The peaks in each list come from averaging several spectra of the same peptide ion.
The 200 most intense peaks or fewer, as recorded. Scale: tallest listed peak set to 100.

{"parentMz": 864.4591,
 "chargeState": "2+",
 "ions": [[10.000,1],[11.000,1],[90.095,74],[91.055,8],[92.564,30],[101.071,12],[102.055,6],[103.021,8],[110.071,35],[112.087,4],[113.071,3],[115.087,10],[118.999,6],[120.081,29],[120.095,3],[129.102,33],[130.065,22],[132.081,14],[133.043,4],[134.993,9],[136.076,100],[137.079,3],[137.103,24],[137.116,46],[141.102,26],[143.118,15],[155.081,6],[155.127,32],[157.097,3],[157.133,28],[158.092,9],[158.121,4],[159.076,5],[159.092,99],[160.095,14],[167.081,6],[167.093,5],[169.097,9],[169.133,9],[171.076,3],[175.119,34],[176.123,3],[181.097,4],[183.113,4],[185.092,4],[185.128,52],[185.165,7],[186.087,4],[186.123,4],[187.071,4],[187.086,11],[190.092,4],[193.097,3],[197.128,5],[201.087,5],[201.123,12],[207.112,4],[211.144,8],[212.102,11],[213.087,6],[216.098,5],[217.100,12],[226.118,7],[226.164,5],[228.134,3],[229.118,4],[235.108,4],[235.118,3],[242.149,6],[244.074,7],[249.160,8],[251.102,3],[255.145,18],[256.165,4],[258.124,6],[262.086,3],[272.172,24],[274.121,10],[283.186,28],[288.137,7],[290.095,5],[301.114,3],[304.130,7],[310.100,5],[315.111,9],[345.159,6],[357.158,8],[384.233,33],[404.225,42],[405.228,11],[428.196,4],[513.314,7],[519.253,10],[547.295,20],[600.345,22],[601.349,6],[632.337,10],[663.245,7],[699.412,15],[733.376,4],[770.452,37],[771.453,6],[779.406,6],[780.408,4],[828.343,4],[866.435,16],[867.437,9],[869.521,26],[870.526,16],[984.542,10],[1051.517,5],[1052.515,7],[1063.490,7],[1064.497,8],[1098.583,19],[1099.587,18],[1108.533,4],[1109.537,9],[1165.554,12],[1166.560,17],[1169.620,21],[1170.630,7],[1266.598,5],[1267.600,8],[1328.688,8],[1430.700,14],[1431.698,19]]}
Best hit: LAICGTANDVAVSGAIPR 99%
Modifications: none | Chemical formula: C73H126N22O24S | Calculated monoisotopic mass: 1726.9036 Da | Matched intensity: 28% | From protein: Carbamoyl dehydratase HypE (hypE, P24193) | Protein positions: 75-92 | Residues the ladder does not order: L1-A2, C4-T6, G14-I16
Fragment annotation: 112.09 is R-NH3 immonium | 157.13 is a2 | 158.09 is y1-NH3 | 175.12 is y1 | 176.12 is y1+i | 185.13 is b2 | 216.10 is internal SGA | 242.15 is internal GAI | 244.07 is internal CGT-H2O | 255.15 is y2-NH3 | 262.09 is internal CGT | 272.17 is y2 | 274.12 is internal ICG | 288.14 is internal AIC | 301.11 is internal AND | 345.16 is internal AICG | 513.31 is y5 | 600.35 is y6 | 601.35 is y6+i | 699.41 is y7 | 770.45 is y8 | 771.45 is y8+i | 869.52 is y9 | 870.53 is y9+i | 984.54 is y10 | 1098.58 is y11 | 1099.59 is y11+i | 1169.62 is y12 | 1170.63 is y12+i | 1430.70 is y15 | 1431.70 is y15+i

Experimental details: Sample origin: Escherichia coli. MS/MS fragmentation: HCD.